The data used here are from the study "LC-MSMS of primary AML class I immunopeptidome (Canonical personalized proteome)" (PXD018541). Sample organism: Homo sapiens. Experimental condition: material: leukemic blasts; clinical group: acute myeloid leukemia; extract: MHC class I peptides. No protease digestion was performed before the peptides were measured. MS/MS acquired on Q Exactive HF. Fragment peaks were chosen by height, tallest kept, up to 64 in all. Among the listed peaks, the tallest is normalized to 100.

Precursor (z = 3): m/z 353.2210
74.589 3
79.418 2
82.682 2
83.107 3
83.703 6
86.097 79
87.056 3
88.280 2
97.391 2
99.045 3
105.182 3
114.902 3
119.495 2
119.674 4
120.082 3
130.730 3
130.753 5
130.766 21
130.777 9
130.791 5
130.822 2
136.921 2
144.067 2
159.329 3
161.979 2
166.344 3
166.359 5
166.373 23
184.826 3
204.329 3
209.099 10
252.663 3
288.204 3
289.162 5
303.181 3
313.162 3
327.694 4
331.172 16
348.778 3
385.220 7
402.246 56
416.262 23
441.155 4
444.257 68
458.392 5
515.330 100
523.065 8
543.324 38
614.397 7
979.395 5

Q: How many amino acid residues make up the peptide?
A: The peptide has 9 residues.

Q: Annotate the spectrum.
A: 86.097 -> imm(L/I); 87.056 -> imm(N); 288.204 -> y2; 303.181 -> a3; 313.162 -> b3-H2O; 331.172 -> b3; 385.220 -> y3-NH3; 402.246 -> y3; 416.262 -> a4; 444.257 -> b4; 515.330 -> y4; 543.324 -> b5; 614.397 -> y5

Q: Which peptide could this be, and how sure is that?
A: SRSLVLNRL
Estimated probability: 0.99

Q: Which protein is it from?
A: Zinc finger CCCH domain-containing protein 3 (ZC3H3, Q8IXZ2), residues 571 to 579.

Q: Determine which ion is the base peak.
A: Identity of m/z 515.330: y4 - the last 4 residues (LNRL), charge 1+.

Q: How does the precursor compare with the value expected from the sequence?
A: Error +0.7 ppm vs. calculated m/z 353.2207.